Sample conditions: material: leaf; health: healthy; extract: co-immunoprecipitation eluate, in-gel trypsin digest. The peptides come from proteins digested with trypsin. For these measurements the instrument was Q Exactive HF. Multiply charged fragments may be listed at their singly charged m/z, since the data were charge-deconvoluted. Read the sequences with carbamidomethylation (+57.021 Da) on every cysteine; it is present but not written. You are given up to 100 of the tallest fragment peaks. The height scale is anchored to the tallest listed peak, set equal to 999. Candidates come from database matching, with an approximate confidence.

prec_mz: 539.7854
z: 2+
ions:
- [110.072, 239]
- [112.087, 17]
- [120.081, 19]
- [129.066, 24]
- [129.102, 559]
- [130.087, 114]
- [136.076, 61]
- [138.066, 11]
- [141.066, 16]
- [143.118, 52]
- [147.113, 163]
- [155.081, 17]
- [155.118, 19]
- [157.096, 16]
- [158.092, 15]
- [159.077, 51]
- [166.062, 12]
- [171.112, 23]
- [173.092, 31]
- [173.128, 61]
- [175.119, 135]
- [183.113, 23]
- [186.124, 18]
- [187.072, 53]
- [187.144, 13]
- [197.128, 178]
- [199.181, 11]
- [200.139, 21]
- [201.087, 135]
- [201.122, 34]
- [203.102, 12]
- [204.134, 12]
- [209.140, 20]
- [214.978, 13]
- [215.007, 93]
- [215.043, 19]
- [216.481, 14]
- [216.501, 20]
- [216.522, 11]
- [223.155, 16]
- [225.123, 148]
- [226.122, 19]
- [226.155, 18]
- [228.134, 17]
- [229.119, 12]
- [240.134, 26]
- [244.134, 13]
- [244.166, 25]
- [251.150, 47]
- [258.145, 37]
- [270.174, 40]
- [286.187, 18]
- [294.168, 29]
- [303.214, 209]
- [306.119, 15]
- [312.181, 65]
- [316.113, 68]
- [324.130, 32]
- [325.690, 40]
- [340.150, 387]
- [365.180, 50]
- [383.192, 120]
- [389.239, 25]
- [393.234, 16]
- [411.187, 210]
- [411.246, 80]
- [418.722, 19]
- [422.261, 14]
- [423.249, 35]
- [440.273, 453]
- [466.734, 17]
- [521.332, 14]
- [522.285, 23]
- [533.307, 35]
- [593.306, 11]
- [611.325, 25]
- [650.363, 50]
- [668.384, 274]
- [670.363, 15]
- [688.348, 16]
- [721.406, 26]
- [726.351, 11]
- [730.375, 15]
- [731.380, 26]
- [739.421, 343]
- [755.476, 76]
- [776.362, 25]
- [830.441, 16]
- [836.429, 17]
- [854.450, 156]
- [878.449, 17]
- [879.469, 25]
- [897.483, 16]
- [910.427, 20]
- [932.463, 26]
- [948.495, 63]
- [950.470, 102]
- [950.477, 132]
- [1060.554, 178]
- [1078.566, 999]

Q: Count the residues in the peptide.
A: 9 residues.

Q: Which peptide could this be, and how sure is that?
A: [-17.0265]-QLDAEVHRK
Certainty: 99%

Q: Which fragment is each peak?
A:
- 147.11: y1
- 303.21: y2
- 440.27: y3
- 270.17: y4^2
- 668.38: y5
- 739.42: y6
- 854.45: y7
- 225.12: b2
- 340.15: b3
- 411.19: b4
- 776.36: b7
- 932.46: b8
- 466.73: b8^2
- 129.10: y1-H2O
- 130.09: y1-NH3
- 286.19: y2-NH3
- 422.26: y3-H2O
- 423.25: y3-NH3
- 521.33: y4-H2O
- 325.69: y5-H2O^2
- 721.41: y6-H2O
- 418.72: y7-H2O^2
- 197.13: a2
- 383.19: a4
- 1078.57: precursor
- 159.08: internal DA-CO
- 173.09: internal AE-CO
- 187.07: internal DA
- 201.09: internal AE
- 201.12: internal LD-CO
- 229.12: internal LD
- 294.17: internal HR
- 316.11: internal DAE
- 393.23: internal VHR
- 110.07: Imm-H
- 112.09: Imm-R-NH3

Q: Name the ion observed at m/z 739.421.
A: mz=739.421; ion=y6; description=the last 6 residues (AEVHRK), charge 1+

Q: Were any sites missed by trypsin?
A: The enzyme failed to cut after R8, giving a count of 1.

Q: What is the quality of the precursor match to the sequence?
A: From the calculated m/z, 539.7856, an error of -0.4 ppm follows.

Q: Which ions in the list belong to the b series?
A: b2, b3, b4, b7 and b8.